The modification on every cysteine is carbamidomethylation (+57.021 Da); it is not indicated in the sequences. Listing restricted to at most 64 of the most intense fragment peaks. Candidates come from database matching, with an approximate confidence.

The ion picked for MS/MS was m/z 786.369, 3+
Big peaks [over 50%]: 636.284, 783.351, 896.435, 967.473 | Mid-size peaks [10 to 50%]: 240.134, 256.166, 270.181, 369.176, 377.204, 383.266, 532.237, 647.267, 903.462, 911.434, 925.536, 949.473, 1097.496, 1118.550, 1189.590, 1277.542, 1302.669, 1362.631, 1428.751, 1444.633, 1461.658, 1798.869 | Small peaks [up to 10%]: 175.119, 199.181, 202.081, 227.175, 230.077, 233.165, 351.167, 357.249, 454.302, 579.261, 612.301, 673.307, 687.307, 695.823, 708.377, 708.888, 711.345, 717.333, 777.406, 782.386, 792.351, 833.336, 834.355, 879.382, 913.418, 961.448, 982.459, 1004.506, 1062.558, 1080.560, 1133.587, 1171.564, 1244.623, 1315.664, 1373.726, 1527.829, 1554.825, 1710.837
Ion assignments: y3 377.204, y5 579.261, y6 636.284, y7 783.351, y8 896.435, y9 967.473, y10 1080.560, y15 1710.837, b2 240.134, b3 369.176, b4 532.237, b5 647.267, b6 833.336, b7 961.448, b10 1277.542, b11^2+ 695.823, b12 1461.658, y9-18 949.473, y10-18 1062.558, b3-18 351.167, b11-17^2+ 687.307, b12-17 1444.633, b19-17^2+ 1097.496, internal SN 202.081
Shortlist:
1) (pyro)-QKEYDWKDSNLALFGSDTEK - 0.99
PTMs: cyclisation to pyroglutamate on the N-terminus
Elemental formula: C105H153N25O37
Theoretical neutral mass: 2356.0859 Da
Cleavages seen: 13 of 19
Precursor neutral mass: 2356.085 Da
Order not fixed by the main ion series: Q1-K2, D8-N10, S16-D17, T18-K20

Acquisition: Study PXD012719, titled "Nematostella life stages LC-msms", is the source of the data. Material from Nematostella vectensis was analysed. The peptides result from digestion with trypsin. Instrument for these spectra: Q Exactive. These are deconvoluted peaks, so an ion of higher charge, the precursor included, can appear at its 1+ m/z.